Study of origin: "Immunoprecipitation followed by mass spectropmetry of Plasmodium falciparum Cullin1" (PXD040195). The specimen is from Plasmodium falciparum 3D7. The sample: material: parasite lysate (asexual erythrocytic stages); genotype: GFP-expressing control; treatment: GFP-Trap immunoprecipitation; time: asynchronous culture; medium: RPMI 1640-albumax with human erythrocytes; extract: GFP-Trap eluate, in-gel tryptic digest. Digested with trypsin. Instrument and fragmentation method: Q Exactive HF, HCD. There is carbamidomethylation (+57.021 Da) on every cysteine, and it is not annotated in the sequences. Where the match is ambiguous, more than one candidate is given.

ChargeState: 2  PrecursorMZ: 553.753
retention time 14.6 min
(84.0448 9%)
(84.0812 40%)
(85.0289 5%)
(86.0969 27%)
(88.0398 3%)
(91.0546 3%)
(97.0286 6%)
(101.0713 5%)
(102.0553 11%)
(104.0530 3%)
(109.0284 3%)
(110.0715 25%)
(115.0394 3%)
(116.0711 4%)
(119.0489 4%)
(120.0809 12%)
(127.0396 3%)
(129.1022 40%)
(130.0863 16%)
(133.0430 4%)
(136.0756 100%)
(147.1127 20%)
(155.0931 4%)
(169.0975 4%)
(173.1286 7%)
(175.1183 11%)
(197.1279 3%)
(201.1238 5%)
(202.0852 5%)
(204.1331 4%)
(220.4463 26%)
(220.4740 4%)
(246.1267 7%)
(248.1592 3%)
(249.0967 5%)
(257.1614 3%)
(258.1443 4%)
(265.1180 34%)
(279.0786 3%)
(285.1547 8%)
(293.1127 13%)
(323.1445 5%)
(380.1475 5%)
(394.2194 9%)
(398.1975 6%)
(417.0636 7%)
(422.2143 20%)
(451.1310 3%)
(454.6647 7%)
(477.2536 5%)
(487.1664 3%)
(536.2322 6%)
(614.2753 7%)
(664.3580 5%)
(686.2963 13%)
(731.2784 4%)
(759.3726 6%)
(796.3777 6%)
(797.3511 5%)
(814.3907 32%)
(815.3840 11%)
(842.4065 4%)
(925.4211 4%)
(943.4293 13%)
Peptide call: YESITDTQK and a sodium ion in place of a proton (+21.982 Da), position not fixed by the fragments, probability 0.90
Neutral mass: 1105.491 Da
Labelled peaks: {"147.11": "y1+ +K", "614.28": "y5+", "814.39": "y7+ +SI", "943.43": "y8+ +E", "293.11": "b2+ +YE", "380.15": "b3+ +S", "731.28": "b6+ +ITD(+21.98)", "129.10": "y1-H2O+", "130.09": "y1-NH3+", "257.16": "y2-H2O+", "258.14": "y2-NH3+", "796.38": "y7-H2O+", "925.42": "y8-H2O+", "265.12": "a2+", "173.13": "int(SI-CO)", "201.12": "int(SI)", "84.04": "imm(E-H2O)", "84.08": "imm(K-NH3)", "86.10": "imm(L/I)", "101.07": "imm(Q)", "102.06": "imm(E)", "136.08": "imm(Y)"}